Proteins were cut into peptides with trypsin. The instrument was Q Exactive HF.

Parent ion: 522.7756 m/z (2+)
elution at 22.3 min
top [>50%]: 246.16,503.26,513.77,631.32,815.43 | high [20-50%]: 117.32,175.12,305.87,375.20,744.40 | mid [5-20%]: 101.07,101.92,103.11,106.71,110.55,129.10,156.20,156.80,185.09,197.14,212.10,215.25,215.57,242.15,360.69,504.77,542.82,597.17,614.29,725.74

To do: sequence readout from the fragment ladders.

Precursor m/z = 522.7756, charge = 2+, neutral mass = 1043.537 Da.

y ladder (C-terminus first), start = water + proton (19.018):
y1 175.12: +156.10 = R
y2 246.16: +71.04 = A
y3 375.20: +129.04 = E
y4 503.26: +128.06 = Q
y5 631.32: +128.06 = Q
y6 744.40: +113.08 = L/I
y7 815.43: +71.03 = A
Interval from the last y ion to the full peptide (MH+): 229.11 = a gap that fits Q + T (order open)

The steps fix {229.11}ALQQEAR, where a mass stands for residues that they leave open. Each L may be isoleucine.

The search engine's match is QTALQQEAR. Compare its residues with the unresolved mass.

The gap of 229.11 is QT, calculated 229.106.
Peptide mass: 1043.536 Da (calculated).

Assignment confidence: high, 99%
Peaks accounted for: y1 175.12, y2 246.16, y3 375.20, y4 503.26, y5 631.32, y6 744.40, y7 815.43, y5-NH3 614.29, b2-H2O 212.10, a1 101.07, precursor-H2O 2+ 513.77, int. LQ 242.15